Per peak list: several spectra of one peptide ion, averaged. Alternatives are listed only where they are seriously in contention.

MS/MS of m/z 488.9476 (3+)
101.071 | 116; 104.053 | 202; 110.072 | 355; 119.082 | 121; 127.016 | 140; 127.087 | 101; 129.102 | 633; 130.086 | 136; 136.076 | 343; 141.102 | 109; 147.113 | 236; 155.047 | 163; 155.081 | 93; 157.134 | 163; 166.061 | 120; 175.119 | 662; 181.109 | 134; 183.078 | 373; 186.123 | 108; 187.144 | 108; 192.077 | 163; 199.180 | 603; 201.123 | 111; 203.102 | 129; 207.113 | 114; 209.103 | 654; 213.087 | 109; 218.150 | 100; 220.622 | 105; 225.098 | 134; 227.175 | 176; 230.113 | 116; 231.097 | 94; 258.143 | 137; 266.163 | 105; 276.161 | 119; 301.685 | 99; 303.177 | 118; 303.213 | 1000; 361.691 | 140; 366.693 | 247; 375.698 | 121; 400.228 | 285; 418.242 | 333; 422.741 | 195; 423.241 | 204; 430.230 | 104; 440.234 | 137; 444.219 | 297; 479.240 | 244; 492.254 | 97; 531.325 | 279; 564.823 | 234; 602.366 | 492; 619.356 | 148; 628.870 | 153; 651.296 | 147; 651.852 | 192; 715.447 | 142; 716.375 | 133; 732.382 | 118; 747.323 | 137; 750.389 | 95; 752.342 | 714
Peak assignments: 175.119 -> y1 +R | 303.213 -> y2 +K | 418.242 -> y3 +N(+0.98) | 531.325 -> y4 +L | 266.163 -> y4^2 | 602.366 -> y5 +A | 301.685 -> y5^2 | 715.447 -> y6 +I | 564.823 -> y11^2 | 628.870 -> y12^2 +K | 209.103 -> b2 +AH | 750.389 -> b8 | 375.698 -> b8^2 | 400.228 -> y3-18 | 732.382 -> b8-18 | 366.693 -> b8-18^2 | 181.109 -> a2 | 127.087 -> internal PG-28 | 155.081 -> internal PG | 110.072 -> immonium H
Call: AHKPGSATIALN(+0.98)KR (0.99)
Intensity explained: 41%; From protein: SsrA-binding protein (smpB, P0A832); Protein's organism: Escherichia coli; Residues the ladder does not order: A1-H2, P4-T8

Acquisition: Derived from Escherichia coli. Ion dissociation was performed by HCD.